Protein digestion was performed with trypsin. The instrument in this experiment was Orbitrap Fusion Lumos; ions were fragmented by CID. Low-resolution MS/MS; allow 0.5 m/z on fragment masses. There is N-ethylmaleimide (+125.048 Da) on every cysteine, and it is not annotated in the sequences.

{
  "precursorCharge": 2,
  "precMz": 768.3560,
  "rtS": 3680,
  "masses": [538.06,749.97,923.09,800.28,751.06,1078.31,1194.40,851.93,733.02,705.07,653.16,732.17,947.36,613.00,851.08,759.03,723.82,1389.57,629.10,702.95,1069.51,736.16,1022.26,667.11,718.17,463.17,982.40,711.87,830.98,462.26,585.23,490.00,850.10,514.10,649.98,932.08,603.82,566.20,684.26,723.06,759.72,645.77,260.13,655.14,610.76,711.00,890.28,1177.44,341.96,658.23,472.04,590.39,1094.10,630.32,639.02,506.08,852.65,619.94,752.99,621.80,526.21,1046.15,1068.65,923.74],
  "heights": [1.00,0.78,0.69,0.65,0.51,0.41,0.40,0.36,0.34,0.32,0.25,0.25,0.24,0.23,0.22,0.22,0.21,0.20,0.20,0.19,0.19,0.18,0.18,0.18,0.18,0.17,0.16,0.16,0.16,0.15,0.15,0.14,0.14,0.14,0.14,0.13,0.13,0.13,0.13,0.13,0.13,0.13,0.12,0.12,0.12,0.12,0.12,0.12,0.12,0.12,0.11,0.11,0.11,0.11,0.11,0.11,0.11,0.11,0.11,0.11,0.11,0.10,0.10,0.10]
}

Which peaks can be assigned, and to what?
{"341.96": "b2", "462.26": "y8^2 or y4", "514.10": "b4", "613.00": "b5", "684.26": "b6", "705.07": "y6", "711.87": "y12^2", "759.03": "p-18^2", "830.98": "b7", "851.93": "y7", "923.09": "y8", "1022.26": "y9", "1194.40": "y11"}

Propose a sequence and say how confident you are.
LCGDVAFDQVSEK
Estimated probability: 0.99